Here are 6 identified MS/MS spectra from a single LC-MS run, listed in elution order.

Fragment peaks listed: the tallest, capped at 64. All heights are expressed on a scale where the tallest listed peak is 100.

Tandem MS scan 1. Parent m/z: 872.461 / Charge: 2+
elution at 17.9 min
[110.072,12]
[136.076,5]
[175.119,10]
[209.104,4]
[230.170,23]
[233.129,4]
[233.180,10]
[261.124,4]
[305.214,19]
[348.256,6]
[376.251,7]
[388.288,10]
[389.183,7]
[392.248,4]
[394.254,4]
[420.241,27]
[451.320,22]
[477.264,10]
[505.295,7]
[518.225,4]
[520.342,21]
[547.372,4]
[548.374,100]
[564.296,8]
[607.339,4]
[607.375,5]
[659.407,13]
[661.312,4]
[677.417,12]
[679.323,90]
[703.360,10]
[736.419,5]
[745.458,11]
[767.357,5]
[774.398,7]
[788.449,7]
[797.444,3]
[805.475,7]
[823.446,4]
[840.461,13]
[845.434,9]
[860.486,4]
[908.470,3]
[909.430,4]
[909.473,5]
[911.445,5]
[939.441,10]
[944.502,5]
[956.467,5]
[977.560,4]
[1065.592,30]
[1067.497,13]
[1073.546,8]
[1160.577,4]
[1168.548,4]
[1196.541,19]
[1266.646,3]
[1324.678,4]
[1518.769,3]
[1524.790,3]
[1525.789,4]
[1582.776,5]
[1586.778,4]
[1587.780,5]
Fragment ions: 136.08 [Imm-Y], 233.13 [int PY-CO], 261.12 [int PY], 305.21 [tag ion], 389.18 [int PYQ], 392.25 [a1], 420.24 [b1], 451.32 [y1], 477.26 [b2], 518.23 [int PYQE], 548.37 [y2], 564.30 [b3], 659.41 [y3-H2O], 661.31 [b4-H2O], 677.42 [y3], 679.32 [b4], 788.45 [y4-NH3], 805.48 [y4], 911.45 [a6], 939.44 [b6], 1065.59 [y6], 1067.50 [b7], 1168.55 [a8], 1196.54 [b8], 1324.68 [y9]
Candidate peptides:
#1 [TMTpro]-DGSDPYQEPK[TMTpro], confident
Mods: a TMTpro tag on the N-terminus and a TMTpro tag on K10
Measured neutral mass: 1742.907 Da

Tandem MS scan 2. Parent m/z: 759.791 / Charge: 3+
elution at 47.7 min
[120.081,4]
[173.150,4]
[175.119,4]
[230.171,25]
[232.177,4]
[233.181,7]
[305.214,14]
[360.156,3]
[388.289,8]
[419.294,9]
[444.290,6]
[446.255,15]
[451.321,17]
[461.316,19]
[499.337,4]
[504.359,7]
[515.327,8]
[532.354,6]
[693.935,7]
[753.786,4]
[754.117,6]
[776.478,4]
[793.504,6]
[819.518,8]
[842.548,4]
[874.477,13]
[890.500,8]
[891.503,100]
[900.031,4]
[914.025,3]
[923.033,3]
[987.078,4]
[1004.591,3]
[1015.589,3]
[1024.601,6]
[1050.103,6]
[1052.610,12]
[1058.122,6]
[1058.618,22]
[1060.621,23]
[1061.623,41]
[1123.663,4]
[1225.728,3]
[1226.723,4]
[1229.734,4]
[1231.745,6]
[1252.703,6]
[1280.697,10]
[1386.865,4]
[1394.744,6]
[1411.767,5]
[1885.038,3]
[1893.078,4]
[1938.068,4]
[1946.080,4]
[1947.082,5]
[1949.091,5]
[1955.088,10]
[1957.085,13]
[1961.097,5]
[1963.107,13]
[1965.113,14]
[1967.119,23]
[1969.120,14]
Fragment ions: 120.08 [Imm-F], 305.21 [tag ion], 360.16 [int PFD], 446.26 [b5 2+], 451.32 [y1], 461.32 [b1], 499.34 [y3 2+], 504.36 [a2], 515.33 [b2-NH3], 532.35 [b2], 693.94 [y6 2+], 753.79 [precursor-H2O 3+], 754.12 [precursor-NH3 3+], 776.48 [b4], 874.48 [b5-NH3], 891.50 [b5], 900.03 [y10-H2O 2+], 914.03 [b10 2+], 1004.59 [b6], 1252.70 [a8], 1280.70 [b8], 1386.87 [y6], 1394.74 [b9]
Candidate peptides:
#1 [TMTpro]-RAPFDLFENK[TMTpro]K[TMTpro], confident
Mods: a TMTpro tag on the N-terminus, a TMTpro tag on K10 and a TMTpro tag on K11
Protein's organism: Mus musculus
Measured neutral mass: 2276.351 Da

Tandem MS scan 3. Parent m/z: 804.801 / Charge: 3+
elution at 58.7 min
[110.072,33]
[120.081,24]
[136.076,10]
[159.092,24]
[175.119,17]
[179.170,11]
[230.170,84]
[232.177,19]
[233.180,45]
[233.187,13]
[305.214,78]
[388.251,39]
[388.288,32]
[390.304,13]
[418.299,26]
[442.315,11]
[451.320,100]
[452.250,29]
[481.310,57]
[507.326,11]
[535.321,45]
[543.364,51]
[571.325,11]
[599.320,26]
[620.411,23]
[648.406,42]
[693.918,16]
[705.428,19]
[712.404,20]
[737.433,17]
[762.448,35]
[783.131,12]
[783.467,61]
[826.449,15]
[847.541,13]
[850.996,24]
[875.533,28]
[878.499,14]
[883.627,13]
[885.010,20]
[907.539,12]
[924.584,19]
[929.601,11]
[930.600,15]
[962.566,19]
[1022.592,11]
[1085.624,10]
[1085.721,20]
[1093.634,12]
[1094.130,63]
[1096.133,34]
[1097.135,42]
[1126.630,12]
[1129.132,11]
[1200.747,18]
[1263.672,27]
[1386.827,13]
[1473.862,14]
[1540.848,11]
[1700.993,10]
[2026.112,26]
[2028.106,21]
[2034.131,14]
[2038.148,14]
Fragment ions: 120.08 [Imm-F], 159.09 [Imm-W], 305.21 [tag ion], 442.32 [y2 2+], 451.32 [y1], 452.25 [b1], 535.32 [b2-CH4SO], 543.36 [y4 2+], 571.33 [a2], 599.32 [b2], 648.41 [b3-CH4SO], 693.92 [y6 2+], 705.43 [b4-CH4SO], 712.40 [b3], 737.43 [y7 2+], 762.45 [b5-CH4SO], 783.47 [precursor-CH4SO 3+], 826.45 [b5], 851.00 [y10 2+], 875.53 [b6-CH4SO], 883.63 [y2], 907.54 [y11 2+], 962.57 [b7-CH4SO], 1085.72 [y4], 1200.75 [y5], 1263.67 [b9-CH4SO], 1386.83 [y6], 1473.86 [y7], 1700.99 [y10]
Candidate peptides:
#1 [TMTpro]-M[Oxidation]FIGGLSWDTTK[TMTpro]K[TMTpro], confident
Mods: a TMTpro tag on the N-terminus, oxidation on M1, a TMTpro tag on K12 and a TMTpro tag on K13
Protein's organism: Mus musculus
Measured neutral mass: 2411.381 Da

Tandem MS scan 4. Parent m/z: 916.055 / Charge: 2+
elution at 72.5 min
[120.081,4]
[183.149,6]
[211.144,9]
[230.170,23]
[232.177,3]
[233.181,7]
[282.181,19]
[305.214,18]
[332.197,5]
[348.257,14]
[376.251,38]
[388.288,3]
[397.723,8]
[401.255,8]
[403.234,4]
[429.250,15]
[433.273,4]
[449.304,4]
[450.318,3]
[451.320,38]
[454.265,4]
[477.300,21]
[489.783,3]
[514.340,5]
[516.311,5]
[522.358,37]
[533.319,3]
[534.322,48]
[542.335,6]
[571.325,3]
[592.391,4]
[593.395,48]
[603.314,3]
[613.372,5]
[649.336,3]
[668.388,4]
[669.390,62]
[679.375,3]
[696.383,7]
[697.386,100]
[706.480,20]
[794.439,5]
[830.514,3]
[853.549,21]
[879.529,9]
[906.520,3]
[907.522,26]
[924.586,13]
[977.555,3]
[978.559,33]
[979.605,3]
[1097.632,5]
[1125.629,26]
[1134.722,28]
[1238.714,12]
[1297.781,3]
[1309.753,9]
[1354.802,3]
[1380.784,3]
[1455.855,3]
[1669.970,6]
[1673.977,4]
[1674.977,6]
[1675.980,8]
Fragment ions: 120.08 [Imm-F], 183.15 [int PL-CO], 211.14 [int PL], 282.18 [int PLA], 305.21 [tag ion], 332.20 [int LAF], 348.26 [a1], 376.25 [b1], 403.23 [int AFIA], 429.25 [int PLAF], 449.30 [a2], 451.32 [y1], 477.30 [b2], 516.31 [b3-H2O], 522.36 [y2], 534.32 [b3], 542.34 [int PLAFI], 593.40 [y3], 613.37 [int PLAFIA], 669.39 [y10-NH3 2+], 679.38 [b4-H2O], 697.39 [b4], 706.48 [y4], 794.44 [b5], 853.55 [y5], 879.53 [a6], 907.52 [b6], 924.59 [y6], 978.56 [b7], 1097.63 [a8], 1125.63 [b8], 1134.72 [y8], 1238.71 [b9], 1297.78 [y9], 1309.75 [b10], 1354.80 [y10], 1380.78 [b11], 1455.86 [y11]
Candidate peptides:
#1 [TMTpro]-ATGYPLAFIAAK[TMTpro], confident
Mods: a TMTpro tag on the N-terminus and a TMTpro tag on K12
Protein's organism: Mus musculus
Measured neutral mass: 1830.095 Da

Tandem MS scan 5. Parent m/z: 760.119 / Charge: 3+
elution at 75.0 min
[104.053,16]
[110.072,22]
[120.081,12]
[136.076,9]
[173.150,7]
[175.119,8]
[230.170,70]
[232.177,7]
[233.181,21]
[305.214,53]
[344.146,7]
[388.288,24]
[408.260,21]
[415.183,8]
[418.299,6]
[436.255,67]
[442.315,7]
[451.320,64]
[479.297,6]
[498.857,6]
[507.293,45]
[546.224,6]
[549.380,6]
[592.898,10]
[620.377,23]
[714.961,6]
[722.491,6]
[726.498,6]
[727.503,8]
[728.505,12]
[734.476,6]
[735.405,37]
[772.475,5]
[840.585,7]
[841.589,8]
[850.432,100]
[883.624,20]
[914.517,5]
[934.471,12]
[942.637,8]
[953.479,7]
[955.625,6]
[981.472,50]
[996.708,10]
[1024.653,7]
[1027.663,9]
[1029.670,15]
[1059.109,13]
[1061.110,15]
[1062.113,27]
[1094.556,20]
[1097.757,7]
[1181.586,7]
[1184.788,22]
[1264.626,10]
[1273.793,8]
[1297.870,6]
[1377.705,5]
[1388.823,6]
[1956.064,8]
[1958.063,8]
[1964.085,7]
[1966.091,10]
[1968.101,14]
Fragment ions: 104.05 [Imm-M], 305.21 [tag ion], 344.15 [int LDD], 408.26 [a1], 415.18 [int ALDD], 436.26 [b1], 442.32 [y2 2+], 451.32 [y1], 479.30 [a2], 498.86 [y3 2+], 507.29 [b2], 549.38 [y4 2+], 592.90 [y5 2+], 620.38 [b3], 714.96 [y7 2+], 734.48 [int STLK[TMTpro]], 735.41 [b4], 772.48 [y8 2+], 850.43 [b5], 883.62 [y2], 914.52 [b11 2+], 953.48 [a6], 981.47 [b6], 996.71 [y3], 1094.56 [b7], 1097.76 [y4], 1181.59 [b8], 1184.79 [y5], 1264.63 [b9-H2O], 1297.87 [y6], 1377.71 [b10-H2O]
Candidate peptides:
#1 [TMTpro]-MALDDMISTLK[TMTpro]K[TMTpro], confident
Mods: a TMTpro tag on the N-terminus, a TMTpro tag on K11 and a TMTpro tag on K12
Protein's organism: Mus musculus
Measured neutral mass: 2277.335 Da

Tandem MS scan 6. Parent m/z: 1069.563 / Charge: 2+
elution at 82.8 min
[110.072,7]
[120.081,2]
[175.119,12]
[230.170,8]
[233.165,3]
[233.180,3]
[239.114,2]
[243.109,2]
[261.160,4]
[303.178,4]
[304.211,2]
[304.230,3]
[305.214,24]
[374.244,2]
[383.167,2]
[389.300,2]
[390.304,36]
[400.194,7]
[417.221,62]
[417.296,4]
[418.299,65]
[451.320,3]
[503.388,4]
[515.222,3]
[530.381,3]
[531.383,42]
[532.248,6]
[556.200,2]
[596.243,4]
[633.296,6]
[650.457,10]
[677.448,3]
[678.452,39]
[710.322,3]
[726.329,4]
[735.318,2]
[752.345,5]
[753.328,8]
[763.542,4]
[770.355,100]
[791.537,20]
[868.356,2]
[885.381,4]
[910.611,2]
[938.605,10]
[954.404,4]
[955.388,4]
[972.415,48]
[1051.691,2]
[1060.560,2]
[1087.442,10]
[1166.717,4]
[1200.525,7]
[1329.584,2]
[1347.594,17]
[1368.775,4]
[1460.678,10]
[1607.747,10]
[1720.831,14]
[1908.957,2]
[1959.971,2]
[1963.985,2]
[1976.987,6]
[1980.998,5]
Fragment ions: 110.07 [Imm-H], 120.08 [Imm-F], 175.12 [y1], 233.17 [int LF-CO], 239.11 [int HT], 243.11 [int NQ], 261.16 [int LF], 303.18 [y2], 305.21 [tag ion], 374.24 [int LFI], 390.30 [a1], 400.19 [y3-NH3], 417.22 [y3], 418.30 [b1], 503.39 [a2], 515.22 [y4-NH3], 531.38 [b2], 532.25 [y4], 633.30 [y5], 650.46 [a3], 678.45 [b3], 752.35 [y6-H2O], 753.33 [y6-NH3], 763.54 [a4], 770.36 [y6], 791.54 [b4], 868.36 [y7-NH3], 885.38 [y7], 910.61 [a5], 938.61 [b5], 954.40 [y8-H2O], 955.39 [y8-NH3], 972.42 [y8], 1051.69 [b6], 1060.56 [precursor-H2O 2+], 1087.44 [y9], 1166.72 [b7], 1200.53 [y10], 1329.58 [y11-H2O], 1347.59 [y11], 1368.78 [b9], 1460.68 [y12], 1607.75 [y13], 1720.83 [y14]
Candidate peptides:
#1 [TMTpro]-ILFIFIDSDHTDNQR, confident
Mods: a TMTpro tag on the N-terminus
Protein's organism: Mus musculus
Measured neutral mass: 2137.111 Da

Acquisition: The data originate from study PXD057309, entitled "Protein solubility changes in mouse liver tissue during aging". Derived from Mus musculus. The study examines how protein solubility changes in mouse liver with age, profiling soluble and insoluble (insolubilome) protein fractions. Liver tissue fractions from mice of different ages were TMT 18-plex labelled, pooled and fractionated, so each run holds all conditions. Conditions of this sample: run type: fraction series; material: liver; fraction: 15. Digestion: trypsin. Setup: Orbitrap Exploris 480, HCD.